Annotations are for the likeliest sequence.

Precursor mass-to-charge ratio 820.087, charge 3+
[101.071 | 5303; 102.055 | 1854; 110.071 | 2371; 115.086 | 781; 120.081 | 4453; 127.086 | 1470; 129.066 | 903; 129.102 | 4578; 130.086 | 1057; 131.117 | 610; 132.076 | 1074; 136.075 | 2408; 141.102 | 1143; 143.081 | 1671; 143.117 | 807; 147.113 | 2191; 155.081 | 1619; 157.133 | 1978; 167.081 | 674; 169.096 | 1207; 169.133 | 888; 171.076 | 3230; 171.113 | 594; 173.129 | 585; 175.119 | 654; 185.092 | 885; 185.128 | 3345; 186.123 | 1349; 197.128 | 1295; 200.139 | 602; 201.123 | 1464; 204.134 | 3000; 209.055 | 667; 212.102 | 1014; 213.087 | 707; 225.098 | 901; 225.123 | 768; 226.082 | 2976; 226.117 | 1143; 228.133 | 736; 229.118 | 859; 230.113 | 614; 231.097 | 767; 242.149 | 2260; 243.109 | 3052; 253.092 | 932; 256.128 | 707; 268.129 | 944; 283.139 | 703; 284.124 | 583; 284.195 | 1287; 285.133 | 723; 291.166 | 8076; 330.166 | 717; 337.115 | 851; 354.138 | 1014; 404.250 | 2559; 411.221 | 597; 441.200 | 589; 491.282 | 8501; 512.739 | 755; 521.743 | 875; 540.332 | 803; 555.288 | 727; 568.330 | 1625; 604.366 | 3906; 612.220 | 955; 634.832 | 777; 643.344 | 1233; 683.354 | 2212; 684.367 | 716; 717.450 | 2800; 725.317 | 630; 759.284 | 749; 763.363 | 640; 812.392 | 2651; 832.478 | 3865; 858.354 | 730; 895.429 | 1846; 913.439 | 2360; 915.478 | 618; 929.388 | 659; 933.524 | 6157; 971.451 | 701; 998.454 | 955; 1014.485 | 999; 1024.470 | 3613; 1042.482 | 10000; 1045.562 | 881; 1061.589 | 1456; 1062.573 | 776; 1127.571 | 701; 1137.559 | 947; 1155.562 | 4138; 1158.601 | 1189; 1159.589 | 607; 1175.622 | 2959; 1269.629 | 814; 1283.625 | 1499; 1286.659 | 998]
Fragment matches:
ion	m/z
imm. Q	101.071
imm. E	102.055
imm. H	110.071
imm. F	120.081
y1-H2O+	129.102
y1-NH3+	130.086
int AV-CO	143.117
y1+	147.113
a2+	157.133
int AV	171.113
int LS-CO	173.129
b2+	185.128
y2-H2O+	186.123
int LS	201.123
y2+	204.134
int QT-H2O	212.102
int ET-H2O	213.087
int HD-CO	225.098
int DL	229.118
int QT	230.113
int ET	231.097
int IQ	242.149
int QN	243.109
int HD	253.092
b3+	284.195
int FH	285.133
y3+	291.166
int TDL	330.166
y4+	404.250
y5+	491.282
b9-H2O++	512.739
b9++	521.743
y6+	604.366
y12-H2O++	643.344
b6+	683.354
y7+	717.450
b13++	763.363
b7+	812.392
y8+	832.478
b8-H2O+	895.429
b8+	913.439
y9+	933.524
a9+	1014.485
b9-H2O+	1024.470
b9+	1042.482
y10+	1061.589
a10+	1127.571
y20++	1137.559
b10+	1155.562
y11-NH3+	1158.601
y11+	1175.622
b11+	1283.625
y12-NH3+	1286.659
Plausible peptides:
#1 LAVFHDETEIQNQTDLLSLSGK | 99%
Elemental formula: C107H172N28O38 | Monoisotopic mass: 2457.2387 Da | Matched intensity: 73% | Cleavages seen: 18 of 21 | Protein: Isoleucine--tRNA ligase, cytoplasmic (IARS1, P41252) | Position in protein: 1129-1150 | Neutral mass: 2457.239 Da | Order taken from the database: L1-A2, F4-D6

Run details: Organism(s): Homo sapiens. Conditions of this sample: run type: fraction series; strain: MHCC97H; material: cells; health: hepatocellular carcinoma; method: Q Exactive, data-dependent LC-MS/MS. The technique used to fragment the peptides was HCD.